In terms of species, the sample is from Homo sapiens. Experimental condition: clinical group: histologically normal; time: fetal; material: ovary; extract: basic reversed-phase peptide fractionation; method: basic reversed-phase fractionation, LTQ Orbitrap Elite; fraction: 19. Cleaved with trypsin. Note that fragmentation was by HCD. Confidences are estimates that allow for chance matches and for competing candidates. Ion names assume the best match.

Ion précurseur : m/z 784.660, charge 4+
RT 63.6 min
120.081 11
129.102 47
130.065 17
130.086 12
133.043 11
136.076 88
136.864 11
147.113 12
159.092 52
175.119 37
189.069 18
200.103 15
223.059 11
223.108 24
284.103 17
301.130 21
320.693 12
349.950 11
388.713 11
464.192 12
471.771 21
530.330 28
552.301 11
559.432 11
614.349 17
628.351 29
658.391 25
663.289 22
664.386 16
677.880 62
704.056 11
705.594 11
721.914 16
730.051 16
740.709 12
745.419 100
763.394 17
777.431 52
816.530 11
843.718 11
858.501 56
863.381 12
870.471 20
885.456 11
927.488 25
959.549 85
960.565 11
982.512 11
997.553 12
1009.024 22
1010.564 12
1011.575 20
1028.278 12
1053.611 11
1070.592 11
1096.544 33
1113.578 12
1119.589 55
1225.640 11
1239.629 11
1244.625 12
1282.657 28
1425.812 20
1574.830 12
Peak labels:
175.119,y1+
530.330,y4+
658.391,y5+
745.419,y6+
858.501,y7+
959.549,y8+
1119.589,y9+
1282.657,y10+
471.771,b8++
628.351,b11++
677.880,b12++
1425.812,b13+
777.431,b14++
870.471,b15++
927.488,b16++
1009.024,b17++
1239.629,b21++
320.693,y5-H2O++
200.103,internal AQ
301.130,internal WN
464.192,internal WNY
133.043,Imm-C(cam)
136.076,Imm-Y
159.092,Imm-W
Shortlist:
  KVEKVDKDAELVAQWNYC(cam)TLSQEILR	high, 99%
Modified residues: carbamidomethylation on C18 | Calculated monoisotopic mass: 3134.6070 Da | Protein match: Replication termination factor 2 (RTF2, Q9BY42) | Location: 20-45 | Organism: Homo sapiens | Measured neutral mass: 3134.611 Da | Order taken from the database: K1-D8, A9-L11, E23-L25